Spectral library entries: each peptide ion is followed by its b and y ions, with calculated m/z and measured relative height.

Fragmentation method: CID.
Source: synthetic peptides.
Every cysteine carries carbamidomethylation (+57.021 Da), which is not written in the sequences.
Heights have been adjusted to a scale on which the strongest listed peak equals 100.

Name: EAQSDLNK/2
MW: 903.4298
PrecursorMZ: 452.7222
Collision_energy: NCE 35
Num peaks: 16
147.113 21 y1
201.087 7 b2
245.137 4 y4(2+)
261.156 19 y2
329.146 5 b3
352.682 29 y6(2+)
374.240 35 y3
388.201 2 y7(2+)
416.178 4 b4
489.267 30 y4
531.205 4 b5
576.299 100 y5
644.289 1 b6
704.357 15 y6
758.332 3 b7
775.394 2 y7

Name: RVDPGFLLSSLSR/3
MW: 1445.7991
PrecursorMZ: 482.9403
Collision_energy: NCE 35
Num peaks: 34
175.119 5 y1
186.106 2 b3(2+)
188.121 1 y3(2+)
256.177 1 b2
262.151 16 y2
263.143 2 b5(2+)
275.153 1 y5(2+)
331.695 12 y6(2+)
336.677 8 b6(2+)
371.204 2 b3
375.235 25 y3
388.237 13 y7(2+)
393.219 69 b7(2+)
449.761 100 b8(2+)
462.267 42 y4
468.257 10 b4
493.277 36 b9(2+)
525.278 5 b5
536.793 15 b10(2+)
538.809 3 y10(2+)
549.299 81 y5
593.335 23 b11(2+)
596.322 6 y11(2+)
636.851 20 b12(2+)
662.383 33 y6
672.346 37 b6
775.467 2 y7
785.430 33 b7
898.515 2 b8
922.536 1 y8
985.547 1 b9
1072.579 1 b10
1076.610 1 y10
1185.663 1 b11

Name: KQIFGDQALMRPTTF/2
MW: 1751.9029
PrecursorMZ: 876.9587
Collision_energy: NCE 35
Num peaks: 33
257.161 2 b2
267.134 2 y2
370.245 12 b3
409.214 1 b7(2+)
433.234 2 y7(2+)
465.234 24 y4
501.274 1 b9(2+)
517.313 14 b4
574.335 6 b5
590.295 1 y10(2+)
621.336 73 y5
644.845 13 b11(2+)
689.362 66 b6
692.340 1 y12(2+)
693.372 7 b12(2+)
743.895 18 b13(2+)
752.376 50 y6
794.419 48 b14(2+)
812.911 9 y14(2+)
817.420 9 b7
865.460 36 y7
888.457 8 b8
936.497 38 y8
1001.541 23 b9
1064.556 100 y9
1132.582 41 b10
1179.583 22 y10
1236.604 69 y11
1288.683 52 b11
1383.673 85 y12
1385.736 4 b12
1496.757 58 y13
1624.815 12 y14

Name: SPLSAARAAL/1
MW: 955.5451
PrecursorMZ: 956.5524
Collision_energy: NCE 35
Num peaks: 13
298.176 7 b3
385.208 8 b4
430.277 8 y4
456.245 9 b5
501.314 12 y5
527.282 21 b6
572.352 12 y6
659.383 30 y7
683.383 100 b7
754.421 32 b8
772.468 32 y8
825.458 74 b9
869.520 14 y9

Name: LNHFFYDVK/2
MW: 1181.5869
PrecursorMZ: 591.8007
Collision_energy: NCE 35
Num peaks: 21
228.134 10 b2
246.181 63 y2
256.634 1 b4(2+)
330.169 1 b5(2+)
336.174 1 y5(2+)
361.208 4 y3
365.193 14 b3
409.708 1 y6(2+)
469.214 26 b7(2+)
478.237 81 y7(2+)
512.262 11 b4
524.271 7 y4
535.259 20 y8(2+)
659.330 8 b5
671.340 19 y5
818.408 37 y6
822.393 8 b6
937.420 100 b7
955.467 24 y7
1036.489 14 b8
1069.510 1 y8